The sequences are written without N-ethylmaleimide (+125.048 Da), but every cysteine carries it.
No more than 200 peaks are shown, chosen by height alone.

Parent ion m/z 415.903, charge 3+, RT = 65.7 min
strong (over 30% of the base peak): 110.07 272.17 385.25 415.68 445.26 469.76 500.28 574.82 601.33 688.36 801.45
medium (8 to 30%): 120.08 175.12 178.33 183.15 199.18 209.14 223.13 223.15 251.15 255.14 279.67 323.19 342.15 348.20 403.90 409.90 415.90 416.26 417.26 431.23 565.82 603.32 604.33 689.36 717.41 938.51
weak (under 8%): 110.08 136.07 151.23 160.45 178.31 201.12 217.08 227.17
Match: PPLHLSTDLPR [99%]
Chemical formula: C56H92N16O16 | Share of listed intensity explained: 72% | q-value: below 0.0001 | Precursor neutral mass: 1244.687 Da | Termini: one end was not made by the enzyme | Order not fixed by the main ion series: P2-L3
Matched peaks: 110.07 = Imm-H | 175.12 = y1 | 201.12 = int(LS) | 217.08 = int(TD) | 223.13 = b4^2 | 223.15 = int(LH-CO) | 251.15 = int(LH) | 255.14 = y2-NH3 | 272.17 = y2 | 279.67 = b5^2 | 323.19 = b6^2 | 348.20 = int(PLH) | 385.25 = y3 | 409.90 = parent-H2O^3 | 415.90 = parent^3 | 417.26 = a4 | 431.23 = b8^2 | 445.26 = b4 | 469.76 = y8^2 | 500.28 = y4 | 565.82 = y10-H2O^2 | 574.82 = y10^2 | 601.33 = y5 | 688.36 = y6 | 801.45 = y7 | 938.51 = y8

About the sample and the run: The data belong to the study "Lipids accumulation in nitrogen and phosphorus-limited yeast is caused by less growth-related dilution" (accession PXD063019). The study covers Yarrowia lipolytica and Rhodotorula toruloides. The sample: strain: IFO0880; material: cells; method: label-free data-dependent acquisition, Orbitrap Fusion Lumos. The peptides come from proteins digested with trypsin. Fragmentation by HCD.